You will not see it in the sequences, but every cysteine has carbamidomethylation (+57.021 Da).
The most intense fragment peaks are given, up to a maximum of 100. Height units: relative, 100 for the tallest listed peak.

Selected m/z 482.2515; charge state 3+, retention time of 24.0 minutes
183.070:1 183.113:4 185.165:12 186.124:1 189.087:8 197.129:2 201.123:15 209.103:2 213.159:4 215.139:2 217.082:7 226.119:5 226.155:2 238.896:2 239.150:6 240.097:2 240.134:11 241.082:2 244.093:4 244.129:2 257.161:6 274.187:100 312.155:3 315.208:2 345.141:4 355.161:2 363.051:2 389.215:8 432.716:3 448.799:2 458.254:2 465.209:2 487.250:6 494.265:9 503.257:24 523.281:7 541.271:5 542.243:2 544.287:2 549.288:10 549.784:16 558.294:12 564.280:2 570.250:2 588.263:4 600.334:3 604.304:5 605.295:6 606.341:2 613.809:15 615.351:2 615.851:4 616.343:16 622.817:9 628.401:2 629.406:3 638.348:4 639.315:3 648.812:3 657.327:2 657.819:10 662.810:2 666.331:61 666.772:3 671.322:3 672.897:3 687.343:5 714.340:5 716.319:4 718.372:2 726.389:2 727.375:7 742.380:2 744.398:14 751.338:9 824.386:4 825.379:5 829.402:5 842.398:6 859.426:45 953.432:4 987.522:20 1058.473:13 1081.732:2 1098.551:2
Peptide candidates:
1. LSEQKDQLNDVR | 99%
Chemical formula: C59H101N19O23
Theoretical neutral mass: 1443.7318 Da
Mass error: +0.6 ppm
Protein: Uncharacterized protein (CTHT_0033720, G0S5V1)
Observed mass: 1443.733 Da
Order taken from the database: V11-R12
Labelled peaks:
183.113 → b2-H2O+
189.087 → SE-CO internal
201.123 → b2+
217.082 → SE internal
244.093 → DQ internal
244.129 → KD internal
257.161 → y2-NH3+
274.187 → y2+
312.155 → b3-H2O+
345.141 → SEQ internal
389.215 → y3+
494.265 → y8++
503.257 → y4+
549.288 → y9-H2O++
549.784 → y9-NH3++
558.294 → y9++
613.809 → y10-H2O++
616.343 → y5+
622.817 → y10++
657.327 → y11-H2O++
657.819 → y11-NH3++
666.331 → y11++
726.389 → y6-H2O+
727.375 → y6-NH3+
744.398 → y6+
829.402 → b7+
842.398 → y7-NH3+
859.426 → y7+
987.522 → y8+
1098.551 → y9-NH3+

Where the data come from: This one is from Thermochaetoides thermophila. Sample details: material: purified mitochondrial complex I. Proteolysis: trypsin. MS/MS on Orbitrap Fusion Lumos, fragmentation by HCD.